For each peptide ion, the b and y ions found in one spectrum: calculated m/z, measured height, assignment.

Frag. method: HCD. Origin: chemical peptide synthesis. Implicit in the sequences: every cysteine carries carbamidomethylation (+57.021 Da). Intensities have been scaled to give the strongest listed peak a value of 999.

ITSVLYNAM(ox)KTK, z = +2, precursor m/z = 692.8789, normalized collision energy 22
147.11 78 y(1)
215.14 294 b(2)
248.16 135 y(2)
376.26 68 y(3)
401.24 348 b(4)
492.76 74 y(8)++
514.32 242 b(5)
523.29 65 y(4)
542.30 180 y(9)++
585.81 999 y(10)++
594.33 125 y(5)
619.83 50 b(11)++
636.34 579 y(11)++
708.37 329 y(6)
871.43 990 y(7)
984.52 712 y(8)
1083.59 68 y(9)
1137.60 49 b(10)
1170.62 408 y(10)
1238.64 69 b(11)

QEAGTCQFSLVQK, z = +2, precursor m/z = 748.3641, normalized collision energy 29
147.11 417 y(1)
258.11 713 b(2)
275.17 715 y(2)
329.15 365 b(3)
374.24 602 y(3)
487.21 179 b(5)
487.32 281 y(4)
505.26 182 y(8)++
574.36 755 y(5)
619.81 57 y(11)++
647.25 52 b(6)
684.33 286 y(12)++
721.42 534 y(6)
849.48 438 y(7)
1009.51 775 y(8)
1110.56 328 y(9)
1122.49 77 b(10)
1167.58 673 y(10)
1238.62 999 y(11)

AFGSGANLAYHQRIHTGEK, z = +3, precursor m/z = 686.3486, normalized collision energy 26
147.11 40 y(1)
219.11 126 b(2)
276.13 30 b(3)
434.22 20 y(4)
571.28 21 y(5)
634.83 33 y(10)++
670.35 79 y(11)++
726.89 34 y(12)++
783.91 60 y(13)++
789.39 19 b(9)
819.43 59 y(14)++
847.94 211 y(15)++
891.45 143 b(17)++
891.46 143 y(16)++
919.97 999 y(17)++
993.50 38 y(18)++

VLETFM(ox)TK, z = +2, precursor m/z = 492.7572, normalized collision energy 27
147.11 58 y(1)
213.16 481 b(2)
248.16 31 y(2)
342.20 61 b(3)
395.20 49 y(3)
443.22 77 y(7)++
542.26 95 y(4)
643.31 328 y(5)
772.35 999 y(6)
885.44 223 y(7)

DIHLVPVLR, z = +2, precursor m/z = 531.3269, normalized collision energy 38
175.12 263 y(1)
229.12 8 b(2)
242.67 4 y(4)++
288.20 31 y(2)
366.18 730 b(3)
387.27 15 y(3)
417.27 395 y(7)++
473.81 14 y(8)++
479.26 179 b(4)
484.32 849 y(4)
578.33 50 b(5)
583.39 891 y(5)
675.38 5 b(6)
696.48 999 y(6)
774.45 4 b(7)
833.54 167 y(7)